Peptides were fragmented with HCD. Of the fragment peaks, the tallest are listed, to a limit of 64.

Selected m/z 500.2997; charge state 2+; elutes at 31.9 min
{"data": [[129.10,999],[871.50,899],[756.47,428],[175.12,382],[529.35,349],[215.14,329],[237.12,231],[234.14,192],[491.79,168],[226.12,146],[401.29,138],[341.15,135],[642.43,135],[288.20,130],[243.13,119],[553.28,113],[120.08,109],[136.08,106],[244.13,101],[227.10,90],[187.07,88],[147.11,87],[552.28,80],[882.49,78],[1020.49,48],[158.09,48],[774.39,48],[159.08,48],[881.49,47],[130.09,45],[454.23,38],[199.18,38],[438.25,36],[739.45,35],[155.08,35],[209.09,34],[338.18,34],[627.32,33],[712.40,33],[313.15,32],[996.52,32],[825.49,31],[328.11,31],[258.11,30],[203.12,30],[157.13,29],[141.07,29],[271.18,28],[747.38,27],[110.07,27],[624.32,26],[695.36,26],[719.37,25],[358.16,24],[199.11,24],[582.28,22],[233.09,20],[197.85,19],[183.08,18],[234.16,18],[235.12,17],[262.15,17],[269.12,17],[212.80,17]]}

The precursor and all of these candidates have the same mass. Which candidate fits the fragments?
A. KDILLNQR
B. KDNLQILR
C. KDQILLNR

B = KDNLQILR. Matched b and y ions stand at 5 for A, 10 for B and 5 for C.

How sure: 0.99
Ions assigned:
  158.09 y1-NH3
  175.12 y1
  226.12 b2-H2O
  227.10 b2-NH3
  244.13 b2
  271.18 y2-NH3
  288.20 y2
  341.15 b3-NH3
  401.29 y3
  454.23 b4-NH3
  491.79 p-NH3++
  529.35 y4
  582.28 b5-NH3
  642.43 y5
  712.40 b6
  739.45 y6-NH3
  756.47 y6
  825.49 b7
  871.50 y7